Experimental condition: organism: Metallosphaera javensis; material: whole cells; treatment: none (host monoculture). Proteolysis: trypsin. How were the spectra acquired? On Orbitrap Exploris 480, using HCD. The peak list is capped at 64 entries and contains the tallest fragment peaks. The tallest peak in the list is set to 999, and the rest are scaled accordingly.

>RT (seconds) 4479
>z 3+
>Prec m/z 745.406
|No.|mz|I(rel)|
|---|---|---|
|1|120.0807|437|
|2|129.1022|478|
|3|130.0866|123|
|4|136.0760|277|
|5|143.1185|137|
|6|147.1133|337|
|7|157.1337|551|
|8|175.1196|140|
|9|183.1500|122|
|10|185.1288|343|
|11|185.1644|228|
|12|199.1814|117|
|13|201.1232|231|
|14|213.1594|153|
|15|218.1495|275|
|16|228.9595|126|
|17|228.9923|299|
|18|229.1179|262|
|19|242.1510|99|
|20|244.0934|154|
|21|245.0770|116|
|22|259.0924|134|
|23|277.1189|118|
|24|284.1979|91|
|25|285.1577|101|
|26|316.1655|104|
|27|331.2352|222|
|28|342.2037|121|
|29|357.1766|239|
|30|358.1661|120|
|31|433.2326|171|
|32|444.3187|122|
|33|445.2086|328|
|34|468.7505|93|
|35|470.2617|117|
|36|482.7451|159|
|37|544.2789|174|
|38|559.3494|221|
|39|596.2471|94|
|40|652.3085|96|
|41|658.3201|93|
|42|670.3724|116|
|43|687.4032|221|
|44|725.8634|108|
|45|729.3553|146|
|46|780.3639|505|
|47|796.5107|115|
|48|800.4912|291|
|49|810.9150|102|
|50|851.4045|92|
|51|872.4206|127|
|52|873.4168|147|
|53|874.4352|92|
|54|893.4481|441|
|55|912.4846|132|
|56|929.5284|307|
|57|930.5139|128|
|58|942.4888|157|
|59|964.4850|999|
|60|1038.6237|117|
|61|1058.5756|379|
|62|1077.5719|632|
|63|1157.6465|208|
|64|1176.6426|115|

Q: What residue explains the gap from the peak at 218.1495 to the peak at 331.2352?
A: The difference is 113.0857, which corresponds to leucine or isoleucine (L/I), residue mass 113.0841.

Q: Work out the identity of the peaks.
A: 964.49 = b9 | 1077.57 = b10 | 157.13 = a2 | 780.36 = b7 | 129.10 = y1-18 | 893.45 = b8 | 1058.58 = y9 | 185.13 = b2 | 147.11 = y1 | 929.53 = y8 | 800.49 = y7 | 218.15 = y2 | 229.12 = VE internal | 357.18 = LQD internal | 201.12 = y2-17 | 185.16 = IV-28 internal | 331.24 = y3 | 687.40 = y6 | 559.35 = y5 | 1157.65 = y10 | 482.75 = b9^2+ | 244.09 = QD internal | 213.16 = IV internal | 259.09 = EE internal | 130.09 = y1-17 | 444.32 = y4 | 342.20 = IVE internal | 470.26 = LQDI internal | 670.37 = y6-17 | 1176.64 = b11 | 242.15 = QI internal | 652.31 = b6 | 284.20 = AIV internal

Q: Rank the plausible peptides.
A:
1. AINTDHQIAIVEELQDIIAK: confident

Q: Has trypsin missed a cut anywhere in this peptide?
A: No, none.

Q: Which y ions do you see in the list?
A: y1, y2, y3, y4, y5, y6, y7, y8, y9 and y10.

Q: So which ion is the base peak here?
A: m/z 964.4850 is identified as b9, representing the first 9 residues (AINTDHQIA), charge 1+.